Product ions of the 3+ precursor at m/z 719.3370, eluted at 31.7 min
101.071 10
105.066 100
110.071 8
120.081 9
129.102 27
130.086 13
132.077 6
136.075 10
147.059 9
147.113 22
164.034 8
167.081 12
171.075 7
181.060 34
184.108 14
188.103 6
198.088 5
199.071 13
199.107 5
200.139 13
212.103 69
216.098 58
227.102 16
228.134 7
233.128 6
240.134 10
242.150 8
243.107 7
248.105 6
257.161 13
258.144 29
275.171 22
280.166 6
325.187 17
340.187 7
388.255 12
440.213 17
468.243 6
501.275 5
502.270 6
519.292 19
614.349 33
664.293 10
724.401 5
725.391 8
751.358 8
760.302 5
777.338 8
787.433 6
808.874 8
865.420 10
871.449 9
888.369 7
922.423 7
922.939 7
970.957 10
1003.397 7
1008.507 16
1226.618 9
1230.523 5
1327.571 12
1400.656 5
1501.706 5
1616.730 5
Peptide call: SQPNLDTC(+71.04)AFHEQPELQK
Certainty: more likely than not, 70%
Runners-up: other - less likely, 30%
Neutral mass: 2154.989 Da
Fragment ions: 101.071 = immonium Q, 110.071 = immonium H, 120.081 = immonium F, 129.102 = y1-H2O, 130.086 = y1-NH3, 147.113 = y1, 188.103 = a2, 198.088 = b2-H2O, 199.071 = b2-NH3, 216.098 = b2, 257.161 = y2-H2O, 258.144 = y2-NH3, 275.171 = y2, 325.187 = PNL internal, 340.187 = PEL internal, 388.255 = y3, 440.213 = PNLD internal, 468.243 = QPEL internal, 614.349 = y5, 724.401 = y6-H2O, 751.358 = y12^2, 808.874 = y13^2, 865.420 = y14^2, 871.449 = y7, 970.957 = y16^2, 1008.507 = y8, 1226.618 = y10, 1400.656 = y11, 1501.706 = y12, 1616.730 = y13

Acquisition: organism=Homo sapiens. The protease here was trypsin. Recorded with HCD fragmentation (instrument: LTQ Orbitrap Velos).